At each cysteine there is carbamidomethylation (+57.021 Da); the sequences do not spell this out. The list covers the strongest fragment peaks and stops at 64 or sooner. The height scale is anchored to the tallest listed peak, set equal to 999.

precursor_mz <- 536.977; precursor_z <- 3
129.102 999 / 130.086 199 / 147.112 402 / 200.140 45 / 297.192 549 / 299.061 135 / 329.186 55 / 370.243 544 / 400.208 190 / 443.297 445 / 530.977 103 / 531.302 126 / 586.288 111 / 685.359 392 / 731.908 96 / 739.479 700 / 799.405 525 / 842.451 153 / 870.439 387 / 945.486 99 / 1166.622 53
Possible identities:
- NLRDSVNAPAKPAKK (90%)
Modifications: none
Molecular formula: C69H121N23O21
Protein's organism: Pseudomonas putida
Explained peaks: 129.102 (y1-H2O+), 130.086 (y1-NH3+), 147.112 (y1+), 200.140 (a2+), 297.192 (int(PAK)), 370.243 (y7++), 400.208 (b7++), 443.297 (y4+), 530.977 (p-H2O+++), 531.302 (p-NH3+++), 586.288 (b5+), 685.359 (b6+), 731.908 (b14++), 739.479 (y7+), 799.405 (b7+), 870.439 (b8+), 1166.622 (b11+)

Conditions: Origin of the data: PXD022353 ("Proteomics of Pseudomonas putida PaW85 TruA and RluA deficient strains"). Taxonomy: Pseudomonas putida KT2440. Conditions of this sample: strain: PaW85 (KT2440 isogenic); material: whole cells; genotype: rluA deletion; medium: M9 glucose + casamino acids; time: mid-log phase. Proteins were cut into peptides with trypsin. Instrument = LTQ Orbitrap XL.